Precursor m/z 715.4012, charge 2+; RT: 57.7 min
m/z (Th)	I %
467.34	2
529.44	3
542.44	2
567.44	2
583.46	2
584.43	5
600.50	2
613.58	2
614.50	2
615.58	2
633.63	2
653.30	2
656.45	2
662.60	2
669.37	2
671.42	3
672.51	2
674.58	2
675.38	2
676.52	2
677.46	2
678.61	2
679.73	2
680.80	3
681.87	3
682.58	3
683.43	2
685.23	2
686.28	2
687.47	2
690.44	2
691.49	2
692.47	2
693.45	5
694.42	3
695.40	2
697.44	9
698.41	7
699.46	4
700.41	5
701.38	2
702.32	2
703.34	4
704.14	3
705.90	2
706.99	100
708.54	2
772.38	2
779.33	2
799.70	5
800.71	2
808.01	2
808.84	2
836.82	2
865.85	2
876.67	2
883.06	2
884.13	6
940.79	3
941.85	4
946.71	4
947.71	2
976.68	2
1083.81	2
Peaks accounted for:
y8	946.71
b6-NH3	671.42
y8 isotope	947.71
Proposed peptide: QFAHFGEVILIR
Estimated probability: 0.90
Error: +0.1 ppm
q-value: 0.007
Protein: Synaptojanin-1 (Synj1, Q8CHC4)
Neutral mass: 1428.788 Da
Residues whose order the peaks leave open: Q1-H4, F5-R12

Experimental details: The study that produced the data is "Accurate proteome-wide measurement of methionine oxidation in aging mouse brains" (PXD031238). Taxonomy: Mus musculus. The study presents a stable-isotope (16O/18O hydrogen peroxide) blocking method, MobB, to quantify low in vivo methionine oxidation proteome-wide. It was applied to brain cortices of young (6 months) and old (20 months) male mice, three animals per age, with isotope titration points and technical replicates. Sample conditions: strain: C57BL/6; material: brain cortex. Cleaved with trypsin. Run on Orbitrap Fusion Lumos, fragmented with CID. Expect fragment mass errors of up to 0.5 m/z.